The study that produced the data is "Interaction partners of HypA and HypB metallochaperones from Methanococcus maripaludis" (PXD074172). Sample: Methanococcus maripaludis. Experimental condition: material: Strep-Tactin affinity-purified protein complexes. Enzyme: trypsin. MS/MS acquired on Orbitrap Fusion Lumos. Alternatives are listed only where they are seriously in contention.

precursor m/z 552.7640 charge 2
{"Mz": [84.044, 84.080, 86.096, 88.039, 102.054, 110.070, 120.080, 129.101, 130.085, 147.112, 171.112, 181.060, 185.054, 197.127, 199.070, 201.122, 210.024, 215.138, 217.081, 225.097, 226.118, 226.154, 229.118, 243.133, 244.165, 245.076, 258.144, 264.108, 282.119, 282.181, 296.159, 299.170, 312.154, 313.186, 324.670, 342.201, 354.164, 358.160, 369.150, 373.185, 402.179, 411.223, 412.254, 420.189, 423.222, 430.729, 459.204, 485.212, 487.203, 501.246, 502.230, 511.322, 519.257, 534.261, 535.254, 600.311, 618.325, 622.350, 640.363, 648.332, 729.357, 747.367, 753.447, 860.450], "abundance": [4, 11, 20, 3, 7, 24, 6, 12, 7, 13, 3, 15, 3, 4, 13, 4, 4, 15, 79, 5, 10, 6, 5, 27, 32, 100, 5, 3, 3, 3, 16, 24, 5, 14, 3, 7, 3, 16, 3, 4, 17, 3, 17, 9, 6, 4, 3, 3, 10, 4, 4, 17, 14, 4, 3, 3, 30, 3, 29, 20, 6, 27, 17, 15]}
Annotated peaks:
  84.044 E-H2O immonium
  84.080 K-NH3 immonium
  86.096 L/I immonium
  88.039 a1
  102.054 E immonium
  129.101 y1-H2O
  130.085 y1-NH3
  147.112 y1
  201.122 int EV-CO
  217.081 a2
  229.118 int EV
  243.133 y2-NH3
  245.076 b2
  342.201 int LEV
  358.160 b3
  402.179 y3-H2O
  420.189 y3
  430.729 y7 2+
  459.204 a4
  487.203 b4
  501.246 y4-H2O
  502.230 y4-NH3
  519.257 y4
  618.325 y5
  729.357 y6-H2O
  747.367 y6
  860.450 y7
Top candidate: DELEVVC[Carbamidomethyl]P[Oxidation]K
Match probability: 70%
Measured neutral mass: 1103.513 Da